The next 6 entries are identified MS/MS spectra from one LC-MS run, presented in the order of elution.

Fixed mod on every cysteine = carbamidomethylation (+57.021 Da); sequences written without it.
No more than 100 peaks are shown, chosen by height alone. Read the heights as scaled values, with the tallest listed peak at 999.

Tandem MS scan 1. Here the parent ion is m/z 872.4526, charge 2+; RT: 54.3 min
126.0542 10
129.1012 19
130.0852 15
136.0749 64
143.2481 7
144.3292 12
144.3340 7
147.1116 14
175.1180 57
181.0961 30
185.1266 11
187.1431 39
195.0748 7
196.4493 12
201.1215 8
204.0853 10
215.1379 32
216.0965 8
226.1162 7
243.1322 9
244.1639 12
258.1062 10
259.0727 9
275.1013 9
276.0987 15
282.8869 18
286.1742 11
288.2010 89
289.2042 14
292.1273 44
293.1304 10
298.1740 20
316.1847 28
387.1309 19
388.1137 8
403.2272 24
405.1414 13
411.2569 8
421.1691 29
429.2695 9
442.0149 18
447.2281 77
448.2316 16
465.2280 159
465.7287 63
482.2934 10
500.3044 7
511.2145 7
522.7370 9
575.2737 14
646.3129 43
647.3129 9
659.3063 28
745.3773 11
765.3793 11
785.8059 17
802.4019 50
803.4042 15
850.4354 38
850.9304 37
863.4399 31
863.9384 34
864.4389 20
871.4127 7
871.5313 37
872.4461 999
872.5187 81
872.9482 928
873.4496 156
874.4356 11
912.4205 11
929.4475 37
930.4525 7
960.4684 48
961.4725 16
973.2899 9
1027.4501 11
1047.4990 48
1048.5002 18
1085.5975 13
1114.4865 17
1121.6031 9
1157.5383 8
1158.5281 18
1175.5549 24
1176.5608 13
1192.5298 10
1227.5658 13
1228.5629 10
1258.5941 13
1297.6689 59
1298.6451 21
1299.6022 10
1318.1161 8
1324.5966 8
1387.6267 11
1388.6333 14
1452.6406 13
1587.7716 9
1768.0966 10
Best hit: TITIALSDGGRPDNTGR
How sure: firm
Mods: none; Chemical formula: C71H122N24O27; Error: -0.3 ppm; Residues the ladder does not order: T1-I2, L6-S7, G9-R11, P12-D13, N14-G16
Interpreted peaks:
175.1180: y1
187.1431: a2
215.1379: b2
286.1742: internal-TIA
298.1740: b3-H2O
316.1847: b3
411.2569: b4-H2O
429.2695: b4
447.2281: y4
448.2316: y4 isotope
465.2280: y9++
465.7287: y9++ isotope
482.2934: b5-H2O
500.3044: b5
522.7370: y10++
659.3063: y6
765.3793: y15++
863.4399: prec-H2O++
863.9384: prec-H2O++ isotope
864.4389: prec-H2O++ 2nd isotope
872.4461: prec++
872.9482: prec++ isotope
873.4496: prec++ 2nd isotope
912.4205: y9-NH3
929.4475: y9
930.4525: y9 isotope
1027.4501: y10-NH3
1085.5975: b11
1114.4865: y11-NH3
1227.5658: y12-NH3
1228.5629: y12-NH3 isotope
1297.6689: b13
Further peaks fit a co-eluting peptide: YQEM[Oxidation]QSSAGVAGDDLR/2 at m/z 871.89, with y2 288.2010, b2 292.1273, y3 403.2272, b3 421.1691, y5 575.2737, y6 646.3129, y7 745.3773, y8 802.4019, y10 960.4684, y11 1047.4990, y12 1175.5549

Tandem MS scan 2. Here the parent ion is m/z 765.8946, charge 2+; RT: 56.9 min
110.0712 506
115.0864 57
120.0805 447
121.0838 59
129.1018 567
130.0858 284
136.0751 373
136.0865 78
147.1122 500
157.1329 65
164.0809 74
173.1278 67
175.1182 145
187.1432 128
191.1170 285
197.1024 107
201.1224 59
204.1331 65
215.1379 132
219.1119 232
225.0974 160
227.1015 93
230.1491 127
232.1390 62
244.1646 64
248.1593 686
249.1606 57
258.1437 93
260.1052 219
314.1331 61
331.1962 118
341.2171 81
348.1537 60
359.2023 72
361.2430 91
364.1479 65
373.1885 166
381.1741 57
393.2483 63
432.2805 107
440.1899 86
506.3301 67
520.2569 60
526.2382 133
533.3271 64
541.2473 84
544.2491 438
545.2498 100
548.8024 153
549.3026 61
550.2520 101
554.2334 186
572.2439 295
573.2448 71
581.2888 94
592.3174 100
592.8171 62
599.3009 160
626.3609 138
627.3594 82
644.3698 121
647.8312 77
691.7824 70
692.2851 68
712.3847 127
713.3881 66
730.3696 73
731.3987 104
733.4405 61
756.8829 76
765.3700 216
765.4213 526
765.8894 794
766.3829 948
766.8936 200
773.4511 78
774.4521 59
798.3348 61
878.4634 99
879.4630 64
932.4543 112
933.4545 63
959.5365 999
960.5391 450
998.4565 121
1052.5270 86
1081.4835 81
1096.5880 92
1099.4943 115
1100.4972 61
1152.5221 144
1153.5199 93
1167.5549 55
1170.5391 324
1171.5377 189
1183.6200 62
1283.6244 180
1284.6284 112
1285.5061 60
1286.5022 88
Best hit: AFESHPESLTAITK
How sure: firm
Mods: none; Chemical formula: C68H107N17O23; Error: +1.4 ppm; Residues the ladder does not order: P6-E7, S8-L9
Interpreted peaks:
110.0712: imm H
120.0805: imm F
121.0838: imm F isotope
129.1018: y1-H2O
130.0858: y1-NH3
147.1122: y1
173.1278: internal-SL-CO
187.1432: internal-LT-CO
191.1170: a2
197.1024: internal-SH-CO
201.1224: internal-SL
215.1379: internal-LT
219.1119: b2
225.0974: internal-SH
227.1015: internal-PE
230.1491: y2-H2O
248.1593: y2
249.1606: y2 isotope
314.1331: internal-PES
348.1537: b3
361.2430: y3
364.1479: internal-FES
432.2805: y4
533.3271: y5
541.2473: b10-H2O++
544.2491: a5
545.2498: a5 isotope
548.8024: y10++
549.3026: y10++ isotope
550.2520: b10++
554.2334: b5-H2O
572.2439: b5
573.2448: b5 isotope
592.3174: y11++
592.8171: y11++ isotope
599.3009: internal-PESLTA
647.8312: y12-H2O++
730.3696: y13++
733.4405: y7
756.8829: prec-H2O++
765.8894: prec++
798.3348: b7
959.5365: y9
960.5391: y9 isotope
998.4565: b9
1081.4835: b10-H2O
1096.5880: y10
1099.4943: b10
1100.4972: b10 isotope
1152.5221: b11-H2O
1153.5199: b11-H2O isotope
1170.5391: b11
1171.5377: b11 isotope
1183.6200: y11
1283.6244: b12
1284.6284: b12 isotope

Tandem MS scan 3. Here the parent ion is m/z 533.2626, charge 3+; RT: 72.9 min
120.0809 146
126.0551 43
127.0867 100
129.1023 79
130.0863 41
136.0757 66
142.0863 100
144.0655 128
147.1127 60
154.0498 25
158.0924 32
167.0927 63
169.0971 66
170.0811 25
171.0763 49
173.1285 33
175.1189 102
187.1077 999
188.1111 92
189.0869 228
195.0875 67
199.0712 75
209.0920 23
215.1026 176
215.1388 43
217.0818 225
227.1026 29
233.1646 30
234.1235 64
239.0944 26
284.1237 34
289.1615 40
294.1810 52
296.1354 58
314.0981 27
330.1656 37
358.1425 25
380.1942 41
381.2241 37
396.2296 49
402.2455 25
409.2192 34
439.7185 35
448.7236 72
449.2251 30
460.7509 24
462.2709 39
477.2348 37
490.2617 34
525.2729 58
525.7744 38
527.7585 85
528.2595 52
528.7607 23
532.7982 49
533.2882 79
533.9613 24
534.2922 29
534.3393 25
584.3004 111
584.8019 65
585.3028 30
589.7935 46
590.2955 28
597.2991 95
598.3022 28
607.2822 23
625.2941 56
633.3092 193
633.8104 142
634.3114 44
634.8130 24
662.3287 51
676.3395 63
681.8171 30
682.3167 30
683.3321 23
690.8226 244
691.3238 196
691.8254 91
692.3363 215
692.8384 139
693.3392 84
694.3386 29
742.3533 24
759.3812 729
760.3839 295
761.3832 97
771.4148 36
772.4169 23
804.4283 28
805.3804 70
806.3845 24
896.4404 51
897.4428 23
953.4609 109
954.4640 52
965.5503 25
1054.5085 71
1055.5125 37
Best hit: DVSELTGHPEMLGGR
How sure: good
Mods: none; Chemical formula: C66H108N20O24S; Error: +5.9 ppm; Residues the ladder does not order: D1-V2, S3-E4, E10-M11
Interpreted peaks:
158.0924: y1-NH3
167.0927: internal-GH-CO
175.1189: y1
187.1077: a2
188.1111: a2 isotope
189.0869: internal-SE-CO
195.0875: internal-GH
199.0712: internal-SE-H2O
209.0920: internal-PE-H2O
215.1026: b2
215.1388: internal-LT
217.0818: internal-SE
227.1026: internal-PE
284.1237: b3-H2O
289.1615: y3
296.1354: internal-TGH
330.1656: internal-SEL
358.1425: internal-PEM
380.1942: y7++
402.2455: y4
409.2192: internal-LTGH
439.7185: y8-H2O++
448.7236: y8++
449.2251: y8++ isotope
477.2348: y9++
527.7585: y10++
528.2595: y10++ isotope
528.7607: y10++ 2nd isotope
584.3004: y11++
584.8019: y11++ isotope
585.3028: y11++ 2nd isotope
662.3287: y6
683.3321: y13-H2O++
692.3363: y13++
692.8384: y13++ isotope
693.3392: y13++ 2nd isotope
742.3533: y7-NH3
759.3812: y7
760.3839: y7 isotope
761.3832: y7 2nd isotope
896.4404: y8
897.4428: y8 isotope
953.4609: y9
954.4640: y9 isotope
1054.5085: y10
1055.5125: y10 isotope

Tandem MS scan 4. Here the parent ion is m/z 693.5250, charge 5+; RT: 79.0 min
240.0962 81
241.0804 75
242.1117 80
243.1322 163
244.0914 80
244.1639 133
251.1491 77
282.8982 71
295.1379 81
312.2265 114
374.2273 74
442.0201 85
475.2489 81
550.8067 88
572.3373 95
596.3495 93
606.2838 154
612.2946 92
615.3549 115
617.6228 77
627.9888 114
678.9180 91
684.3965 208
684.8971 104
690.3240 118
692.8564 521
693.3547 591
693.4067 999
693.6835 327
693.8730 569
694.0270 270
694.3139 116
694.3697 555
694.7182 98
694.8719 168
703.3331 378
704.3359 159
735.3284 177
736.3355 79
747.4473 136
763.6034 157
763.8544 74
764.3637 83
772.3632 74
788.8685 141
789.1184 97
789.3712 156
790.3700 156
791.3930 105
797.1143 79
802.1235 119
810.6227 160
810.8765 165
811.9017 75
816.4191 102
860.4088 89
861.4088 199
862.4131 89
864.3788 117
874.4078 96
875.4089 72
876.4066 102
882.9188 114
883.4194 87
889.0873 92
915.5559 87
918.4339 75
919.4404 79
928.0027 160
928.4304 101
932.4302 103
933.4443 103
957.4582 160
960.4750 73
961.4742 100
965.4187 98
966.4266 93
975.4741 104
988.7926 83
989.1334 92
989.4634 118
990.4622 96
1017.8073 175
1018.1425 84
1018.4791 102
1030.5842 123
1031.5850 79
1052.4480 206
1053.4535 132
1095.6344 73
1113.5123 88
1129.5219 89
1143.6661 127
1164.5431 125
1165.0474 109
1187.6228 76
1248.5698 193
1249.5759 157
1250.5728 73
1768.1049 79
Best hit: GPASTSNNASHIAYLESHSYKPVSTEEMEQAK
How sure: good
Mods: none; Chemical formula: C147H227N41O54S; Error: -3.2 ppm; Residues the ladder does not order: G1-E16, S17-H18, S19-K21, P22-V23, E29-K32
Interpreted peaks:
295.1379: b4-H2O
475.2489: y4
606.2838: y5
617.6228: y16+++
735.3284: y6
736.3355: y6 isotope
864.3788: y7
919.4404: b18++
965.4187: y8
966.4266: y8 isotope
1052.4480: y9
1053.4535: y9 isotope
1248.5698: y11
1249.5759: y11 isotope
1250.5728: y11 2nd isotope

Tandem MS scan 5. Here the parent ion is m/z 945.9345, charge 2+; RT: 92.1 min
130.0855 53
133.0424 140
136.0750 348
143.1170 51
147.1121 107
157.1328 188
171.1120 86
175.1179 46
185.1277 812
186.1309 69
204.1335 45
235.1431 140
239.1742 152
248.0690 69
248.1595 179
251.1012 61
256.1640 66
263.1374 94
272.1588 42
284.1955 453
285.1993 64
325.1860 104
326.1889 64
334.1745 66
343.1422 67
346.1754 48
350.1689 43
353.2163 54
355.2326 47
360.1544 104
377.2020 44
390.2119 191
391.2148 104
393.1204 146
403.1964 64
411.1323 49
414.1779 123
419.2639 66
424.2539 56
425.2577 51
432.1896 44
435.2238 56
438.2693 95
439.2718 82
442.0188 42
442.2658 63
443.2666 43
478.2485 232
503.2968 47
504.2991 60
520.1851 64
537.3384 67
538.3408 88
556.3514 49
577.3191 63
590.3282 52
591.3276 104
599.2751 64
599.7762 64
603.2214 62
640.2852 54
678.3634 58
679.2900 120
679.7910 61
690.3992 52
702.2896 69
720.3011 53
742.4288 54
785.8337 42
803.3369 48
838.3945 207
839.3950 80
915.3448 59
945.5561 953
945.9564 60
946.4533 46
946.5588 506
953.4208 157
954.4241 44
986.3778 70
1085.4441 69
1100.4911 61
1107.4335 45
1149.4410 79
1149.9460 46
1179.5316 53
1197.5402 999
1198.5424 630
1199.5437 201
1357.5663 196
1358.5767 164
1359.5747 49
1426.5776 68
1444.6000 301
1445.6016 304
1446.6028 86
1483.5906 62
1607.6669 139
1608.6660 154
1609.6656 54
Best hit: IAVYSCPFDCTVTETK
How sure: firm
Mods: only the fixed ones; Chemical formula: C82H127N19O28S2; Error: +0.3 ppm; Residues the ladder does not order: I1-A2
Interpreted peaks:
130.0855: y1-NH3
133.0424: imm C(cam)
136.0750: imm Y
143.1170: internal-AV-CO
147.1121: y1
157.1328: a2
171.1120: internal-AV
185.1277: b2
186.1309: b2 isotope
235.1431: internal-VY-CO
248.0690: internal-SC
248.1595: y2
251.1012: internal-YS
263.1374: internal-VY
284.1955: b3
285.1993: b3 isotope
334.1745: internal-AVY
350.1689: internal-VYS
360.1544: internal-PFD
377.2020: y3
393.1204: internal-YSC-H2O
411.1323: internal-YSC
478.2485: y4
520.1851: internal-CPFD
577.3191: y5
599.2751: y10++
599.7762: y10++ isotope
678.3634: y6
679.2900: y11++
679.7910: y11++ isotope
720.3011: internal-PFDCTV
838.3945: y7
839.3950: y7 isotope
953.4208: y8
954.4241: y8 isotope
1100.4911: y9
1179.5316: y10-H2O
1197.5402: y10
1198.5424: y10 isotope
1199.5437: y10 2nd isotope
1357.5663: y11
1358.5767: y11 isotope
1359.5747: y11 2nd isotope
1444.6000: y12
1445.6016: y12 isotope
1446.6028: y12 2nd isotope
1607.6669: y13
1608.6660: y13 isotope
1609.6656: y13 2nd isotope

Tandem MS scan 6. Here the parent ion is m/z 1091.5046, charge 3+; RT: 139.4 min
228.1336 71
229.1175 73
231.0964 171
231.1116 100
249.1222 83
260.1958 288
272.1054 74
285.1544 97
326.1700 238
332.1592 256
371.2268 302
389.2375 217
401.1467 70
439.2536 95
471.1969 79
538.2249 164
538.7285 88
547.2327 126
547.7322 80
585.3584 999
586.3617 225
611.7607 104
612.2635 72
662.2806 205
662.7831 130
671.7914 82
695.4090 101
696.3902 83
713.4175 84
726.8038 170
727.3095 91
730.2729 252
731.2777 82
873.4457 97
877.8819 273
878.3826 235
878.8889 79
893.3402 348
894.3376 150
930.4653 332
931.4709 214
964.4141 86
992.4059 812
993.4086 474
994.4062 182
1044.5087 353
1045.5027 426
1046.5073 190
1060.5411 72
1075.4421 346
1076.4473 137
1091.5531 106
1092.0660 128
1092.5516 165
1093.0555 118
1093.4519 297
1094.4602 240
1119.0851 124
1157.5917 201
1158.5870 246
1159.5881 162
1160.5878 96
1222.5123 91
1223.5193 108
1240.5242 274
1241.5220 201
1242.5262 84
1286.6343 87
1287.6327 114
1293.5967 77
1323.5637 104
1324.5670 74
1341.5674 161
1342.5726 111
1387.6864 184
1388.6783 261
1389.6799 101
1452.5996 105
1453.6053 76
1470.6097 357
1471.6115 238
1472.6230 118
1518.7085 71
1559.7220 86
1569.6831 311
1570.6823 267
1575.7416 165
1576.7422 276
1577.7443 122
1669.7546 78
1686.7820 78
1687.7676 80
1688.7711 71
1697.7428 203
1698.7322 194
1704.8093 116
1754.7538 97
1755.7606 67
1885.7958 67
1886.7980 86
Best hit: HGFESGDYVTFTEVQGMTELNGCQPVEIK
How sure: firm
Mods: only the fixed ones; Chemical formula: C142H214N36O49S2; Error: +3.6 ppm; Residues the ladder does not order: H1-E4, S5-D7, P25-V26, I28-K29
Interpreted peaks:
228.1336: internal-VQ
229.1175: internal-EV
231.0964: internal-TE
231.1116: internal-TF-H2O
249.1222: internal-TF
260.1958: y2
285.1544: internal-VQG
326.1700: internal-PVE
371.2268: y3-H2O
389.2375: y3
439.2536: internal-PVEI
471.1969: b4
538.2249: b10-H2O++
538.7285: b10-H2O++ isotope
547.2327: b10++
547.7322: b10++ isotope
585.3584: y5
586.3617: y5 isotope
611.7607: b11-H2O++
612.2635: b11-H2O++ isotope
662.2806: b12-H2O++
662.7831: b12-H2O++ isotope
695.4090: y6-H2O
696.3902: y6-NH3
713.4175: y6
726.8038: b13-H2O++
727.3095: b13-H2O++ isotope
730.2729: b7
731.2777: b7 isotope
873.4457: y7
877.8819: b16++
878.3826: b16++ isotope
878.8889: b16++ 2nd isotope
893.3402: b8
894.3376: b8 isotope
930.4653: y8
931.4709: y8 isotope
964.4141: a9
992.4059: b9
993.4086: b9 isotope
994.4062: b9 2nd isotope
1044.5087: y9
1045.5027: y9 isotope
1046.5073: y9 2nd isotope
1075.4421: b10-H2O
1076.4473: b10-H2O isotope
1093.4519: b10
1094.4602: b10 isotope
1157.5917: y10
1158.5870: y10 isotope
1159.5881: y10 2nd isotope
1160.5878: y10 3rd isotope
1222.5123: b11-H2O
1223.5193: b11-H2O isotope
1240.5242: b11
1241.5220: b11 isotope
1242.5262: b11 2nd isotope
1286.6343: y11
1287.6327: y11 isotope
1323.5637: b12-H2O
1324.5670: b12-H2O isotope
1341.5674: b12
1342.5726: b12 isotope
1387.6864: y12
1388.6783: y12 isotope
1389.6799: y12 2nd isotope
1452.5996: b13-H2O
1453.6053: b13-H2O isotope
1470.6097: b13
1471.6115: b13 isotope
1472.6230: b13 2nd isotope
1518.7085: y13
1569.6831: b14
1570.6823: b14 isotope
1575.7416: y14
1576.7422: y14 isotope
1577.7443: y14 2nd isotope
1686.7820: y15-NH3
1697.7428: b15
1698.7322: b15 isotope
1754.7538: b16
1755.7606: b16 isotope
1885.7958: b17
1886.7980: b17 isotope

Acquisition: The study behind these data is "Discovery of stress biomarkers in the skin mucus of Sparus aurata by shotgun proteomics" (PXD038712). Derived from Sparus aurata. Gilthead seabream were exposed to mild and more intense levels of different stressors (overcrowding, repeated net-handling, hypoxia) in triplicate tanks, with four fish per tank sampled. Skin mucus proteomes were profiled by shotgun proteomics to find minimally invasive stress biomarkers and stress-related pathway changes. Sample conditions: material: skin mucus; treatment: hypoxia. The enzyme used for digestion was trypsin. The instrument used was Q Exactive.